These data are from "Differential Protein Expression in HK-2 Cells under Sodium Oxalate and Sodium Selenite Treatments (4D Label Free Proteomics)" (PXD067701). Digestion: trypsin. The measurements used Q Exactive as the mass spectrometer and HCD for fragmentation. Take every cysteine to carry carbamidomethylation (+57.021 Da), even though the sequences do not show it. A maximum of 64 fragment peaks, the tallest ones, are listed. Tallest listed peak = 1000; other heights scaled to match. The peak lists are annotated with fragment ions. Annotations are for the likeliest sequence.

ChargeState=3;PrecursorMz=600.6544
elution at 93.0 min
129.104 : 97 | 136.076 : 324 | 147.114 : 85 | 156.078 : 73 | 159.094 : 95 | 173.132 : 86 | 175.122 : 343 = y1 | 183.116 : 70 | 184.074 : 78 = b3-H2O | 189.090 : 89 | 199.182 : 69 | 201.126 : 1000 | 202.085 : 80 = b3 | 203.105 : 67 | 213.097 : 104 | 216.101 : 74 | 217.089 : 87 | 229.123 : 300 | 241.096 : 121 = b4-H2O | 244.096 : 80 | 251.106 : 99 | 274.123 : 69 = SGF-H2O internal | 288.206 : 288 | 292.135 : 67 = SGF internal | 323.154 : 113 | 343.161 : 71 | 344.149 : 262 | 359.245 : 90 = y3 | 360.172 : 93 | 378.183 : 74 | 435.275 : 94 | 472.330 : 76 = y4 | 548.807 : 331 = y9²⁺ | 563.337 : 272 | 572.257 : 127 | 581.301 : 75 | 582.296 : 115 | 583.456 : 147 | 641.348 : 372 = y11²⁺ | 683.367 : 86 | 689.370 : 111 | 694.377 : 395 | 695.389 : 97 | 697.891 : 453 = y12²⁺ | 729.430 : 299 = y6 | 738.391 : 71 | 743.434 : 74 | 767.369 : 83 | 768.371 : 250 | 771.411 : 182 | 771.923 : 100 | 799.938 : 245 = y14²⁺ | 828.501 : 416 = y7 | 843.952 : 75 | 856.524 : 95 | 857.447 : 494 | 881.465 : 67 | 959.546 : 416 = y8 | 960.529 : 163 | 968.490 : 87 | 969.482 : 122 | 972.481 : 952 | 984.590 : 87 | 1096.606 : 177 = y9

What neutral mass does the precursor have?
Evaluating 3 × (m/z − 1.00728) gives 1798.941 Da.

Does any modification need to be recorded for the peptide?
None.

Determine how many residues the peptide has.
Peptide length = 17 residues.

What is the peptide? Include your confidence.
#1 GGSGFLGQHMVEQLLAR (99%)

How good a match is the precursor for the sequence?
The calculated m/z comes out at 600.6456, for an error of +14.7 ppm.

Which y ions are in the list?
y1, y3, y4, y6, y7, y8, y9, y11, y12 and y14.